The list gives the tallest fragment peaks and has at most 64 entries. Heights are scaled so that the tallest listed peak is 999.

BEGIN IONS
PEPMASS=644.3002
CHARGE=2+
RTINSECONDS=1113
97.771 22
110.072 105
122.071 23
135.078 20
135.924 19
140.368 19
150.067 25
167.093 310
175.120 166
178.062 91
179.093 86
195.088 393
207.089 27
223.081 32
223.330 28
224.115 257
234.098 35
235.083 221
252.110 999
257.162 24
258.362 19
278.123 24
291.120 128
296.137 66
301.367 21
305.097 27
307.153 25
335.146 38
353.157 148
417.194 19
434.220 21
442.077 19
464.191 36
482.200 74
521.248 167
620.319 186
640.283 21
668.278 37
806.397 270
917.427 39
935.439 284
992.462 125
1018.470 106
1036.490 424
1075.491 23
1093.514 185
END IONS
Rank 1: GH(cam)TEWVSC(cam)VR (possible, 55%); else (cam)-GHTEWVSC(cam)VR (unlikely, 20%); else something unlisted (unlikely, 25%)
Positional isomers that this scan does not fully resolve.
Fragment assignments, assuming the first: b2 at 252.11; y8 at 1036.49; y7 at 935.44; y6 at 806.40; a2 at 224.12; y5 at 620.32; y4 at 521.25; y1 at 175.12; b3 at 353.16; y8-18 at 1018.47; immonium H at 110.07; b4 at 482.20; int(H(cam)T) at 296.14; y7-18 at 917.43; b3-18 at 335.15; b5 at 668.28; b4-18 at 464.19; b2-18 at 234.10; y2-17 at 257.16; int(H(cam)T-18) at 278.12; a5 at 640.28; y3 at 434.22; y3-17 at 417.19

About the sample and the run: Sample organism: Sordaria macrospora. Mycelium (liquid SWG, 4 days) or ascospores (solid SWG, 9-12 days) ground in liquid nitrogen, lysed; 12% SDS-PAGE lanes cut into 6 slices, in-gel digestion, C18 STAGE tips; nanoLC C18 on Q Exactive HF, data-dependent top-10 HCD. Sample details: genotype: wild type; medium: SWG medium. The digesting enzyme was trypsin. Tandem mass spectra were obtained on Q Exactive HF by means of HCD fragmentation.